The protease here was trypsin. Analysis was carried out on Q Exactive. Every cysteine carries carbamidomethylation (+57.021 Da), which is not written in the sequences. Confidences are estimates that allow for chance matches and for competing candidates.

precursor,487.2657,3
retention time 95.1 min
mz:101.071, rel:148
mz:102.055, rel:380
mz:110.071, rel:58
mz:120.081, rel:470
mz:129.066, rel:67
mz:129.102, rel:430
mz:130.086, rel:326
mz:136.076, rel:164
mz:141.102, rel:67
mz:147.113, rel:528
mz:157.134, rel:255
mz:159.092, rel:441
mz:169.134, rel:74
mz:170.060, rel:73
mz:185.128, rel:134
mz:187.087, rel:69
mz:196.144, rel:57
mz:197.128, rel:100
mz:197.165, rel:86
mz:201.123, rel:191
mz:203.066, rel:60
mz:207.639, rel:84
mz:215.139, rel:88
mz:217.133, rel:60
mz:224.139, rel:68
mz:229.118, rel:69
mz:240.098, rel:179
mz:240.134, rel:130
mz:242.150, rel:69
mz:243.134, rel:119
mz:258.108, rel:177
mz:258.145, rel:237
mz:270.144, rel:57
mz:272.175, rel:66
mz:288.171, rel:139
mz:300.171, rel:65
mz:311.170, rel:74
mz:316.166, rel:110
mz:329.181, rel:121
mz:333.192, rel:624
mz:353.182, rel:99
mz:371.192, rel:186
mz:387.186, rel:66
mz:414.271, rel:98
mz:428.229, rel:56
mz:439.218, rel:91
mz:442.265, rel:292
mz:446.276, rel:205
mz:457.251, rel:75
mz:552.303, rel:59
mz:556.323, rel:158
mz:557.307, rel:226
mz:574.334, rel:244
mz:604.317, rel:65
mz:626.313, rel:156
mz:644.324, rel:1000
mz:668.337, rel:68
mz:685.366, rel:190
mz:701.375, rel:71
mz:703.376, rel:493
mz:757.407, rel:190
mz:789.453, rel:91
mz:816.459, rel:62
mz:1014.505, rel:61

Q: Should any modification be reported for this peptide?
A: No modifications to list.

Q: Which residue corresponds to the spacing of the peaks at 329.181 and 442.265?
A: They sit 113.084 apart, and that matches leucine or isoleucine (L/I) (residue mass 113.084).

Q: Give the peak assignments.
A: 644.324 -> b6; 333.192 -> y2; 147.113 -> y1; 703.376 -> y5; 159.092 -> imm W; 129.102 -> y1-H2O; 102.055 -> imm E; 130.086 -> y1-NH3; 442.265 -> b4; 157.134 -> int AI-CO; 574.334 -> y4; 258.145 -> b2; 557.307 -> y4-NH3; 446.276 -> y3; 201.123 -> int IS; 757.407 -> b7; 685.366 -> y5-H2O; 371.192 -> int LEQ; 240.098 -> int EQ-H2O; 258.108 -> int EQ; 556.323 -> y4-H2O; 626.313 -> b6-H2O; 101.071 -> imm Q; 185.128 -> int AI; 240.134 -> b2-H2O; 329.181 -> b3; 243.134 -> int LE; 316.166 -> y2-NH3; 353.182 -> int LEQ-H2O; 414.271 -> a4; 215.139 -> int LE-CO; 311.170 -> b3-H2O; 229.118 -> int DL; 242.150 -> int QL; 387.186 -> int AISD; 272.175 -> int LW-CO; 300.171 -> int LW; 816.459 -> y6; 1014.505 -> b9; 203.066 -> int SD; 428.229 -> int QLW

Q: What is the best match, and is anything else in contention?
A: KEAISDLEQLWK
Assignment confidence: firm, 99%
Other candidates: none in contention

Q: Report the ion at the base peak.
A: The annotation at m/z 644.324 is b6, which stands for the first 6 residues (KEAISD), charge 1+.